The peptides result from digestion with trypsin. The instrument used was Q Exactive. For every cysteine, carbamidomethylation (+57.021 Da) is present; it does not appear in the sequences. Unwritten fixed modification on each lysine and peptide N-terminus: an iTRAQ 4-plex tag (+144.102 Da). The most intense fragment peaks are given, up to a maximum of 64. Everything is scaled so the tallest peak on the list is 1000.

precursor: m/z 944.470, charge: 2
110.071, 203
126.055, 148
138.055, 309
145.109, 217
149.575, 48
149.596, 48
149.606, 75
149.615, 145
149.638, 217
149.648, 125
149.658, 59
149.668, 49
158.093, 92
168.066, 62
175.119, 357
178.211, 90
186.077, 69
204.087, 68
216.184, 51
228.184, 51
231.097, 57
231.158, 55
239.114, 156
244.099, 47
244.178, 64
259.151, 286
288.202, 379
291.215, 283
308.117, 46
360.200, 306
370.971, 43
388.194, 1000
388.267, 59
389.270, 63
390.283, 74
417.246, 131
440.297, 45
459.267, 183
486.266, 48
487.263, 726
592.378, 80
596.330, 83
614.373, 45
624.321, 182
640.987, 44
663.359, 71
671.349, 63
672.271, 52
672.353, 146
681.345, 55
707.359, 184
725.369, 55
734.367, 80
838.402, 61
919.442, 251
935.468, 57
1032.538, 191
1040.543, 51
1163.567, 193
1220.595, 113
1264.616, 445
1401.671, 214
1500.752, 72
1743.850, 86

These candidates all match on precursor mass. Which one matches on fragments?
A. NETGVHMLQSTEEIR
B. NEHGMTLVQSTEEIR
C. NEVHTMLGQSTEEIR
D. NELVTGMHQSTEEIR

Which one? C, NEVHTMLGQSTEEIR.

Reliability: very strong, 99%
What each peak is:
175.12  y1
288.20  y2
417.25  y3
734.37  y6
919.44  y8
1032.54  y9
1163.57  y10
1264.62  y11
1401.67  y12
1500.75  y13
259.15  b1
388.19  b2
487.26  b3
624.32  b4
725.37  b5
158.09  y1-NH3
707.36  b5-H2O
838.40  b6-H2O
231.16  a1
360.20  a2
459.27  a3
596.33  a4
935.47  p-H2O 2+
231.10  internal-TE
239.11  internal-HT
110.07  H immonium
145.11  tag ion